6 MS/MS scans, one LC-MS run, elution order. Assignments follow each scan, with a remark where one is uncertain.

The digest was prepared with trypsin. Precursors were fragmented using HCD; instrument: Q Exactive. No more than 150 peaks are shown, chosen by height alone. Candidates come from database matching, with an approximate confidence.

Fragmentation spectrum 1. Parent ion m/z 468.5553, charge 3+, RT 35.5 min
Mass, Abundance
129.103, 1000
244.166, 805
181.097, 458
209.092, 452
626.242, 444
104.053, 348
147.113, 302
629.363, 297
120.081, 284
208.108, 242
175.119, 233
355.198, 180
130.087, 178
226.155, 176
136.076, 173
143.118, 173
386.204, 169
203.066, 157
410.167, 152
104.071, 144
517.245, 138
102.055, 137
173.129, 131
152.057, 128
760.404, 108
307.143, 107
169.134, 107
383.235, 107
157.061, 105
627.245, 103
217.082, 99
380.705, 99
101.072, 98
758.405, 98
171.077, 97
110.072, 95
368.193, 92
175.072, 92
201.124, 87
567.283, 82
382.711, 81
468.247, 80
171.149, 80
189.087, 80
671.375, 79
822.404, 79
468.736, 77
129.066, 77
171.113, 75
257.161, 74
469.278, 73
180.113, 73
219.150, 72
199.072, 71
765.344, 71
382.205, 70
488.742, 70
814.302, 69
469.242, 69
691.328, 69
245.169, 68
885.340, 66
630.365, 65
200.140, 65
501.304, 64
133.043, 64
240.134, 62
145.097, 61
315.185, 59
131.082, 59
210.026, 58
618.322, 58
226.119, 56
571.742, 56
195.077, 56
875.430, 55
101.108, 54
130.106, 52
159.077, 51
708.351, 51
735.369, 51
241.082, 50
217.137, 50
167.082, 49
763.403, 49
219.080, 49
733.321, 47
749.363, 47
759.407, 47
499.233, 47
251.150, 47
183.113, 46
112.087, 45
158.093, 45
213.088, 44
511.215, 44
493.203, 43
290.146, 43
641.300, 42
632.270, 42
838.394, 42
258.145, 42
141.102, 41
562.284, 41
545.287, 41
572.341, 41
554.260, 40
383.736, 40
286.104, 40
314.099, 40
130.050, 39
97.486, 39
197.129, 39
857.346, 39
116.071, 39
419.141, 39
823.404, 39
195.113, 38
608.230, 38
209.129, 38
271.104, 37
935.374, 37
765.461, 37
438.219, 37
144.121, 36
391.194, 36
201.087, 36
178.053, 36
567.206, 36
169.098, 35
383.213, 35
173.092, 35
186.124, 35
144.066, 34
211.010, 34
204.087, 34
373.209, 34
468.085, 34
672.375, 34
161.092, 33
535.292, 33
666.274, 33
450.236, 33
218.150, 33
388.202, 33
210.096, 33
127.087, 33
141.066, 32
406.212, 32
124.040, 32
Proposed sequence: QPSDTDMGAKEPK
Probability correct: 99%
Matched intensity: 46%
Measured neutral mass: 1402.644 Da
Annotation: a1 101.072, immonium K 101.108, immonium E 102.055, immonium M 104.053, y1-H2O 129.103, y1-NH3 130.087, y1-H2O+i 130.106, y1 147.113, b2-H2O 208.108, b2-NH3 209.092, b2-NH3+i 210.096, b2 226.119, y2-H2O 226.155, y2 244.166, y2+i 245.169, internal GAK 257.161, y6^2 315.185, y3-H2O 355.198, y3 373.209, y7^2 380.705, internal GAKE 386.204, internal MGAK 388.202, b4-H2O 410.167, internal SDTD 419.141, y8^2 438.219, y9^2 488.742, y4 501.304, b5-H2O 511.215, b11-H2O^2 571.742, y5 572.341, b6-H2O 626.242, b6-H2O+i 627.245, y6 629.363, y6+i 630.365, y7 760.404, b8-H2O 814.302, y8 875.430, b9-H2O 885.340

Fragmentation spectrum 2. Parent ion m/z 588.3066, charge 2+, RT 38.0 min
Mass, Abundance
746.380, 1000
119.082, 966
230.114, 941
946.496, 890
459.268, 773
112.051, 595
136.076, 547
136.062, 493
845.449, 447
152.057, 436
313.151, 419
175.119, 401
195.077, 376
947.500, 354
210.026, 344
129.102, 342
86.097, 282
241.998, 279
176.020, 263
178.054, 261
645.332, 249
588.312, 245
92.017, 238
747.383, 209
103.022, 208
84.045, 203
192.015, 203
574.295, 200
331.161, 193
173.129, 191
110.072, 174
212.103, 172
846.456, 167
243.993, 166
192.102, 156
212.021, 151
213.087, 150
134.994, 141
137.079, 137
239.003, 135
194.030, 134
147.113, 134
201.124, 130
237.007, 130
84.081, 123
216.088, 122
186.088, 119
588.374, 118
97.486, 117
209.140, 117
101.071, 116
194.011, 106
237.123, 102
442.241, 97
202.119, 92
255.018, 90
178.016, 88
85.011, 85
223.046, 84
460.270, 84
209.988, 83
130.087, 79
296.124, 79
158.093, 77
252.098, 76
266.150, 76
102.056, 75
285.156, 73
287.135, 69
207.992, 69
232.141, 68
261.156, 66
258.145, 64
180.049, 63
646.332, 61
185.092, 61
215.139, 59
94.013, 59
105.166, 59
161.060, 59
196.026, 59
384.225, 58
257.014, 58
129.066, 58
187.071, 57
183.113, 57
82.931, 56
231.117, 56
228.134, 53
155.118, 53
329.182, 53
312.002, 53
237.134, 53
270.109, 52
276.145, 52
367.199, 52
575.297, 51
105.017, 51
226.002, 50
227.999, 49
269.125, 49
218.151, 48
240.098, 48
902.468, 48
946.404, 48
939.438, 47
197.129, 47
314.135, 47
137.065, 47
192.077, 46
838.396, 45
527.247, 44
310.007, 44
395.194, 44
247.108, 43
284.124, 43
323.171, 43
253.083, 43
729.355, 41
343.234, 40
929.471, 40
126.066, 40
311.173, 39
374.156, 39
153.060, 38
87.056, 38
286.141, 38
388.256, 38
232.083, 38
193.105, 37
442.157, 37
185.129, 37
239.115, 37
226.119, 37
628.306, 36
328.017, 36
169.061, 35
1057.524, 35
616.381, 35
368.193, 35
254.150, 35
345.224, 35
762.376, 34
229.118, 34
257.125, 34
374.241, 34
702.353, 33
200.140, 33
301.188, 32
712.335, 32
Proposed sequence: TQTVTADNGIR
Probability correct: 99%
Matched intensity: 39%
Measured neutral mass: 1174.599 Da
Annotation: immonium Q-NH3 84.045, immonium L/I 86.097, immonium N 87.056, immonium Q 101.071, y1-NH3 158.093, y1 175.119, a2 202.119, b2-H2O 212.103, b2-NH3 213.087, b2 230.114, b2+i 231.117, internal NGI 285.156, internal QTV-H2O 311.173, b3-H2O 313.151, b3-NH3 314.135, y6^2 323.171, internal QTV 329.182, b3 331.161, y3 345.224, y4-NH3 442.241, y4 459.268, y4+i 460.270, y5 574.295, y5+i 575.297, y6-NH3 628.306, y6 645.332, y6+i 646.332, y7-NH3 729.355, y7 746.380, y7+i 747.383, y8 845.449, y8+i 846.456, y9-NH3 929.471, y9 946.496, y9+i 947.500, y10-NH3 1057.524

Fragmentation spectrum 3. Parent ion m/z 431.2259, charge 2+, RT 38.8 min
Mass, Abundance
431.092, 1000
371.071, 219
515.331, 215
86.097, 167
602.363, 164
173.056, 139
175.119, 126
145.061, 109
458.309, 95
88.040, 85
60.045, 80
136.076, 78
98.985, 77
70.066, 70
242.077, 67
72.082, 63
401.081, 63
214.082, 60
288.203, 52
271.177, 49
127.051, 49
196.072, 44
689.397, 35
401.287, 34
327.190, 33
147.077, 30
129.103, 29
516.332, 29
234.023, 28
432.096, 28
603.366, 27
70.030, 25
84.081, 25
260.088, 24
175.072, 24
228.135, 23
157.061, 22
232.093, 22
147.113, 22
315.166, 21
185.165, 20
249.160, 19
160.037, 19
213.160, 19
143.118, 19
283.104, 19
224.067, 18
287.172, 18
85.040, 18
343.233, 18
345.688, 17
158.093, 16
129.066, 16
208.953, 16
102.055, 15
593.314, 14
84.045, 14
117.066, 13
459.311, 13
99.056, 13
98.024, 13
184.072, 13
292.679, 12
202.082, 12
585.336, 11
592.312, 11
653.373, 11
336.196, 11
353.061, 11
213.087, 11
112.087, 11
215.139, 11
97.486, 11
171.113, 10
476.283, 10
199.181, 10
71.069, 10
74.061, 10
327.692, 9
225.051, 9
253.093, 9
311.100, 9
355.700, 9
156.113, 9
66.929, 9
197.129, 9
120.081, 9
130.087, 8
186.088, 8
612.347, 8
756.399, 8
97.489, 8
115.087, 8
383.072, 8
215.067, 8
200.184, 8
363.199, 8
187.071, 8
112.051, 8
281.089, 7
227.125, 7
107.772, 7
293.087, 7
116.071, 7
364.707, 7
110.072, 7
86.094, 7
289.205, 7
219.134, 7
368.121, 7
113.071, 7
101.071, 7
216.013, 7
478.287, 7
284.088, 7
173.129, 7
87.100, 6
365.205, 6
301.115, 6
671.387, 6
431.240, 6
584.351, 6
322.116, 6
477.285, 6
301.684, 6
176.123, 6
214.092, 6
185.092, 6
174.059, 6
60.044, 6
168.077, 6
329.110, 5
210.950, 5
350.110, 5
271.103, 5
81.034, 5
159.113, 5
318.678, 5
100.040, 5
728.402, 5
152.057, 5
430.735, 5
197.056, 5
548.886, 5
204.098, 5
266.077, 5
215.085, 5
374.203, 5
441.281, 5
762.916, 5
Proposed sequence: DGSSGGIIR
Probability correct: 99%
Matched intensity: 39%
Measured neutral mass: 860.437 Da
Annotation: immonium S 60.044, immonium L/I 86.097, immonium L/I+i 87.100, a1 88.040, immonium R-NH3 112.087, internal GI-CO 143.118, a2 145.061, internal SS-CO 147.077, internal SS-H2O 157.061, y1-NH3 158.093, internal GI 171.113, b2 173.056, b2+i 174.059, internal SS 175.072, y1 175.119, y1+i 176.123, internal SGG-H2O 184.072, internal SGG 202.082, internal GGI 228.135, a3 232.093, b3-H2O 242.077, b3 260.088, y2-NH3 271.177, y2 288.203, y2+i 289.205, y6-H2O^2 292.679, y6^2 301.684, internal SGGI 315.166, b4-H2O 329.110, y7-H2O^2 336.196, y8-H2O^2 364.707, y8-H2O^2+i 365.205, y3 401.287, y4-NH3 441.281, y4 458.309, y4+i 459.311, y5 515.331, y5+i 516.332, y6-H2O 584.351, y6-NH3 585.336, y6 602.363, y6+i 603.366, y7-H2O 671.387, y7 689.397, y8-H2O 728.402

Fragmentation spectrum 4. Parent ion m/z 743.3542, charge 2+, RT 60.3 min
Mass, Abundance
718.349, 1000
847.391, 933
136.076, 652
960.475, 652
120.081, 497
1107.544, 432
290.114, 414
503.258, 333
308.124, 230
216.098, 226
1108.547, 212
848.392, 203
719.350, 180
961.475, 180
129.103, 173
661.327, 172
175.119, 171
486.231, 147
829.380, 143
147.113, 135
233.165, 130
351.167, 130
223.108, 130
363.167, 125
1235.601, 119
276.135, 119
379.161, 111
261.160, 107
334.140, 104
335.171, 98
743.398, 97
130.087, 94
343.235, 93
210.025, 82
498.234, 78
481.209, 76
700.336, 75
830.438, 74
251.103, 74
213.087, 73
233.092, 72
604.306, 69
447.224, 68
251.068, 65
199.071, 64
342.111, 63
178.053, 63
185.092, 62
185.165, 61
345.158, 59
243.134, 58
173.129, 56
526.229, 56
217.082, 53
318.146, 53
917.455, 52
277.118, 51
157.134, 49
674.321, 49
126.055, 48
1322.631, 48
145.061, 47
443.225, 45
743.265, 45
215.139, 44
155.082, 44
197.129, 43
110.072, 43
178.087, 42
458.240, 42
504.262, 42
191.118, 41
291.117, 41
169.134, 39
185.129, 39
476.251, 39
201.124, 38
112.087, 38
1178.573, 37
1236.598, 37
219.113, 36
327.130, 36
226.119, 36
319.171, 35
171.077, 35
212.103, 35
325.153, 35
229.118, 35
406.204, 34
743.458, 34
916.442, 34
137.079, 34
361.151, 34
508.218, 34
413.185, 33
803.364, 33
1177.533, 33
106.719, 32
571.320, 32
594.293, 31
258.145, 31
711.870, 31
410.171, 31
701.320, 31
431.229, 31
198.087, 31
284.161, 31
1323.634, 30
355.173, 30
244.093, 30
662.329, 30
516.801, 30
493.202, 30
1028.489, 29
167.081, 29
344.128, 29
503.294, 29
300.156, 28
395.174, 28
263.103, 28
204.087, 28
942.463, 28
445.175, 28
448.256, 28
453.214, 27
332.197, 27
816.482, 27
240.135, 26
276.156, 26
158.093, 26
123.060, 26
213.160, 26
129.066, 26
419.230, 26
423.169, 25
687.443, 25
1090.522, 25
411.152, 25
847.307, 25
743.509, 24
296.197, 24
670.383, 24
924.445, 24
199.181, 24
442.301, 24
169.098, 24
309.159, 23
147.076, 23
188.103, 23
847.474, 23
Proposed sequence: YSGAFLEGGTPSGSR
Probability correct: 99%
Matched intensity: 71%
Measured neutral mass: 1484.694 Da
Annotation: immonium R-NH3 112.087, immonium F 120.081, internal GA 129.066, immonium Y 136.076, immonium Y+i 137.079, internal SG 145.061, y1-NH3 158.093, internal PS-H2O 167.081, y1 175.119, internal PS 185.092, internal AF-CO 191.118, internal SGA-H2O 198.087, internal LE-CO 215.139, internal SGA 216.098, internal AF 219.113, a2 223.108, b2-H2O 233.092, internal FL-CO 233.165, internal LE 243.134, internal EGG 244.093, b2 251.103, internal FL 261.160, internal GAF 276.135, b3-H2O 290.114, b3-H2O+i 291.117, internal LEG 300.156, b3 308.124, y3 319.171, internal AFL 332.197, y8-NH3^2 351.167, b4-H2O 361.151, internal SGAF 363.167, b4 379.161, y4 406.204, internal FLEG 447.224, y5-NH3 486.231, a5 498.234, y5 503.258, y5+i 504.262, b5-H2O 508.218, b5 526.229, y6 604.306, y7 661.327, y7+i 662.329, y8-H2O 700.336, y8-NH3 701.320, y8 718.349, y8+i 719.350, y9-H2O 829.380, y9 847.391, y9+i 848.392, y10-H2O 942.463, y10 960.475, y10+i 961.475, y11-NH3 1090.522, y11 1107.544, y11+i 1108.547, y12 1178.573, y13 1235.601, y13+i 1236.598, y14 1322.631, y14+i 1323.634

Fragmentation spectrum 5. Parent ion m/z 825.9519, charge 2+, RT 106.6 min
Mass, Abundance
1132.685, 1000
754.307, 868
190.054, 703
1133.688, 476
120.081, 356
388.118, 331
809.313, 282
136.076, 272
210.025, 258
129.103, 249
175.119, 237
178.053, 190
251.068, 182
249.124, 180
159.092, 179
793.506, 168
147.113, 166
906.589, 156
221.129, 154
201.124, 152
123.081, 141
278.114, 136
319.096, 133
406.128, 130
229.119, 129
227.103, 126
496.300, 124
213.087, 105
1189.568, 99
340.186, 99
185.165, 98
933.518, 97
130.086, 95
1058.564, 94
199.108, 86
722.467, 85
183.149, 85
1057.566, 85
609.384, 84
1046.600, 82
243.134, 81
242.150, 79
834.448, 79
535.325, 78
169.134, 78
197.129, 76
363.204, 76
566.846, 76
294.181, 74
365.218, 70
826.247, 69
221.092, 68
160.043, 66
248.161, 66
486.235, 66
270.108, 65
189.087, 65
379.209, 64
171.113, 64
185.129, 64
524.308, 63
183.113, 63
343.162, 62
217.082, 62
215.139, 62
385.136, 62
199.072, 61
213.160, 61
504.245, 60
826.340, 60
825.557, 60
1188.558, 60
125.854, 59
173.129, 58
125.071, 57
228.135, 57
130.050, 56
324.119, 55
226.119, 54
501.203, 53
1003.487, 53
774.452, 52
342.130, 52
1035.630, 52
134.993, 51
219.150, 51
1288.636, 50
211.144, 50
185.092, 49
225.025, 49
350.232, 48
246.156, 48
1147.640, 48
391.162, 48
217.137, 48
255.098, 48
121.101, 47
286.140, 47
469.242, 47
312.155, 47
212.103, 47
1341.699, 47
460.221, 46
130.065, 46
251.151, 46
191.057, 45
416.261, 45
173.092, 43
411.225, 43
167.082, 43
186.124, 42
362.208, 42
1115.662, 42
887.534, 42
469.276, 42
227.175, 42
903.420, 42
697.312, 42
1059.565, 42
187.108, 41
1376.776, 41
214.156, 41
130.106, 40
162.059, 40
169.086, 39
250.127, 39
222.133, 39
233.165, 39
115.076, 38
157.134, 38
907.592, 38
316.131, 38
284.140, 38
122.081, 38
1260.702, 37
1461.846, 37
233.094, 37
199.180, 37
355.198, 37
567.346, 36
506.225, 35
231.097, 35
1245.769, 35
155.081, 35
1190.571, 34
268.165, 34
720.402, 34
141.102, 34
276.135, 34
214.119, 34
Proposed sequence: YGGIDVLVNNAGIAFK
Probability correct: 45%
Lower-ranked matches: YGGLDVLVNNAGIAFK [45%]
Measured neutral mass: 1649.889 Da
Annotation, assuming the first: immonium F 120.081, y1-H2O 129.103, y1-NH3 130.086, immonium Y 136.076, y1 147.113, b2 221.092, b3 278.114, y2 294.181, y3 365.218, b5 506.225, y5 535.325, y7 720.402, y8 834.448, y9 933.518, y10 1046.600, y12 1260.702

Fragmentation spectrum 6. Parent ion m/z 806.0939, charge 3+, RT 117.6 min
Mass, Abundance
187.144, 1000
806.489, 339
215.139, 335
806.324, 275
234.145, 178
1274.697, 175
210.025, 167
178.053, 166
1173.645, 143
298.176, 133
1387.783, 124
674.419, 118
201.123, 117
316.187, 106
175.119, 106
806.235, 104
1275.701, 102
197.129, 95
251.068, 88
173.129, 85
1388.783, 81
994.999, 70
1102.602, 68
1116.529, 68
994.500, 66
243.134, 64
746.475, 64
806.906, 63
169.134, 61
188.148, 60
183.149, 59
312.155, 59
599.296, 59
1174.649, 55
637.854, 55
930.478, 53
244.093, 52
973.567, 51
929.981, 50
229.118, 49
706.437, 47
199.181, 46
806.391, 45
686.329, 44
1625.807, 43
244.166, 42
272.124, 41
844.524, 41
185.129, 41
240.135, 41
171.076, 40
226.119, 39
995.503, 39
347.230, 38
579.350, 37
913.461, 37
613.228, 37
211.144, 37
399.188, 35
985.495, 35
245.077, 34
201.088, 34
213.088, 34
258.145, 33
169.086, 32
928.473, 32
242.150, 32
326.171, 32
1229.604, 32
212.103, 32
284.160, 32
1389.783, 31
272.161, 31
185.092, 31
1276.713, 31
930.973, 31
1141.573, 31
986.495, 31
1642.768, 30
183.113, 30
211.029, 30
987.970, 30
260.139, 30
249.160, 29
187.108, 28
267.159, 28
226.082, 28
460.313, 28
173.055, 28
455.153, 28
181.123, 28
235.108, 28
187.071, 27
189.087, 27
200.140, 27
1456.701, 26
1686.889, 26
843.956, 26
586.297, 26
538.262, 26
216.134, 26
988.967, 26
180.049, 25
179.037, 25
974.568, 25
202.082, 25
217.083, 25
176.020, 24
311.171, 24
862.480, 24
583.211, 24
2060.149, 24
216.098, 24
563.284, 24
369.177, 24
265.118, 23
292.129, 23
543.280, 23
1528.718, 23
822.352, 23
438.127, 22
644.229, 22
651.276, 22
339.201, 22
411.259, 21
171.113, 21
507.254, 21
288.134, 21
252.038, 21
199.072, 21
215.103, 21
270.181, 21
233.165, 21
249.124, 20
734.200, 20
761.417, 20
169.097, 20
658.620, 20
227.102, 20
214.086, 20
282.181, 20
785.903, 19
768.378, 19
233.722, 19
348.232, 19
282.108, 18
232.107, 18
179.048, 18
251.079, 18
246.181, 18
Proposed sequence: TITIEGDGNQLTAEELRDIISK
Probability correct: 99%
Matched intensity: 47%
Measured neutral mass: 2415.260 Da
Annotation: internal GD 173.055, internal IS-CO 173.129, internal IS-H2O 183.113, internal EG 187.071, a2 187.144, a2+i 188.148, b2-H2O 197.129, internal AE 201.088, internal IS 201.123, b2 215.139, y2-H2O 216.134, internal DI 229.118, y2 234.145, internal QL 242.150, internal IE 243.134, b3-H2O 298.176, b3 316.187, y3 347.230, y3+i 348.232, b4-H2O 411.259, y4 460.313, y11^2 637.854, y15^2 843.956, y7 844.524, y17^2 929.981, y17^2+i 930.478, y17^2+2i 930.973, y8 973.567, y8+i 974.568, y18-H2O^2 985.495, y18^2 994.500, y18^2+i 994.999, y18^2+2i 995.503, y9 1102.602, y10 1173.645, y10+i 1174.649, y11 1274.697, y11+i 1275.701, y11+2i 1276.713, y12 1387.783, y12+i 1388.783, y12+2i 1389.783, y15 1686.889